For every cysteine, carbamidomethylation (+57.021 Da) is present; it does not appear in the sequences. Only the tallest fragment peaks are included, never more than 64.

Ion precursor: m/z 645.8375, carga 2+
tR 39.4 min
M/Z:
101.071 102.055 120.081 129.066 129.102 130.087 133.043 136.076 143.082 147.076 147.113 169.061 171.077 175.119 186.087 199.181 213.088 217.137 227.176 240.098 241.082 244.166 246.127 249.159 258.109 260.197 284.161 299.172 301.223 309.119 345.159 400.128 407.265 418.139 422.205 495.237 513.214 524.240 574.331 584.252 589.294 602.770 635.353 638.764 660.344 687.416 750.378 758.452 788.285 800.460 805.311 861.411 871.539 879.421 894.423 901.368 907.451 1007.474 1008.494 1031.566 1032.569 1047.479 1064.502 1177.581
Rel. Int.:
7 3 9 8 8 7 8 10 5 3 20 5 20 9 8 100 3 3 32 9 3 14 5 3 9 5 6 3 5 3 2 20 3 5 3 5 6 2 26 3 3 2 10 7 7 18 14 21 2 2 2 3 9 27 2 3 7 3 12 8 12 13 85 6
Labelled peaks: y1 = 147.113, y2 = 260.197, y3 = 407.265, y5 = 635.353, y6 = 750.378, y7 = 879.421, y8 = 1007.474, y9 = 1064.502, y10 = 1177.581, y10^2 = 589.294, b2 = 227.176, y1-18 = 129.102, y1-17 = 130.087, y7-18 = 861.411, y8-18^2 = 495.237, y9-17 = 1047.479, y9-17^2 = 524.240, a2 = 199.181, int(GQ) = 186.087, int(QE-18) = 240.098, int(QE) = 258.109, int(LGQ) = 299.172, Q immonium = 101.071, E immonium = 102.055, F immonium = 120.081
Suggested sequence: LLGQEDNNFIK
Probability: 0.99
PTMs: none
Molecular formula: C57H91N15O19
Backbone bonds with an ion: 9 of 10
Protein match: Bifunctional protein ThiO/ThiG (thiO/thiG, Q55710)
Location: 488-498
Species: Synechocystis sp.
Neutral mass: 1289.660 Da
Stretches of unproven order: none

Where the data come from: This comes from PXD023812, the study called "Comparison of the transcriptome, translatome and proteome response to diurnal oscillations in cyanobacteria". Source organism: Synechocystis sp. PCC 6803 substr. GT-I. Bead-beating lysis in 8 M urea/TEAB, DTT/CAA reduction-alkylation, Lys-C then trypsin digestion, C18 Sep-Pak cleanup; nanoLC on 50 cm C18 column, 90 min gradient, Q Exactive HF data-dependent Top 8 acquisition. Conditions of this sample: strain: PCC 6803 substrain GT-I; material: cells; medium: BG-11; setting: turbidostat photobioreactor, artificial day-night light regime, 7% CO2. Digest: trypsin. MS instrument: Q Exactive HF | fragmentation: HCD.